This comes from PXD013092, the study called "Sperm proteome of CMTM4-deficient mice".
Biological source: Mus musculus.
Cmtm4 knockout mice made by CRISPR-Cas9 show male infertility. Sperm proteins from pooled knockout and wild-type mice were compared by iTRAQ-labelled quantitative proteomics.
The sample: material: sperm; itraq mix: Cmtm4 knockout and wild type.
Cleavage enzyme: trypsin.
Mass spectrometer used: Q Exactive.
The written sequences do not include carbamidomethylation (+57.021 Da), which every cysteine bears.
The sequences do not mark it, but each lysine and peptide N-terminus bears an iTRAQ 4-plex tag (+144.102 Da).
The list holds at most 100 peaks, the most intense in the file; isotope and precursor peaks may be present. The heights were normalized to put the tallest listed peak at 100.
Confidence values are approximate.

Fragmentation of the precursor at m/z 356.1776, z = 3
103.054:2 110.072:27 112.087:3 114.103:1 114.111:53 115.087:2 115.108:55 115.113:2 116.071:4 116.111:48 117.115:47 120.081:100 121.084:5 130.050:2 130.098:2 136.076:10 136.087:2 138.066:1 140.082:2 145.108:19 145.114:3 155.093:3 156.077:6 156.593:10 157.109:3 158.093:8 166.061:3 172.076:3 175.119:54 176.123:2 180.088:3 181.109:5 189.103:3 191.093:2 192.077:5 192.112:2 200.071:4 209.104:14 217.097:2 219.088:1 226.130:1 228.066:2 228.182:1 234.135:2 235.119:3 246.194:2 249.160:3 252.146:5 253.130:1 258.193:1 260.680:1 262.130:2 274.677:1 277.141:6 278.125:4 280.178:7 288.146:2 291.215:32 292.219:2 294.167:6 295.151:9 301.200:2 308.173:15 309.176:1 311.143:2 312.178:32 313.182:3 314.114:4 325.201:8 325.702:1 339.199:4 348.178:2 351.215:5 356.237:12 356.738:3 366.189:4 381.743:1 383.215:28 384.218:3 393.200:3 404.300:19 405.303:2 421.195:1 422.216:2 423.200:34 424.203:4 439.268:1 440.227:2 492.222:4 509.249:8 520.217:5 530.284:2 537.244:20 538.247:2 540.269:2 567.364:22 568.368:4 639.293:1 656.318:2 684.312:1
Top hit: YDNFAHR (99%)
Modifications: only the fixed ones
Mass error: -0.4 ppm
Explained intensity: 74%
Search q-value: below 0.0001
Neutral mass: 1065.511 Da
Residues the ladder does not order: none
Annotated peaks:
ion	m/z
immonium F	120.08
tag reporter	115.11
y1	175.12
tag reporter	114.11
tag reporter	116.11
tag reporter	117.12
b2	423.20
y2	312.18
y3	383.22
immonium H	110.07
b3	537.24
tag ion	145.11
b1	308.17
internal-AH	209.10
y2²⁺	156.59
immonium Y	136.08
y2-NH3	295.15
y1-NH3	158.09
a3	509.25
a1	280.18
y2-H2O	294.17
immonium F 13C	121.08
b3-NH3	520.22
internal-AH-CO	181.11
y3-NH3	366.19
b2 13C	424.20
y1-H2O	157.11
y3 13C	384.22
immonium R-NH3	112.09
y2 13C	313.18
b3 13C	538.25
a4	656.32
y4	530.28
tag reporter	115.11
y1 13C	176.12
y3²⁺	192.11
tag reporter	114.10
b4	684.31
b1 13C	309.18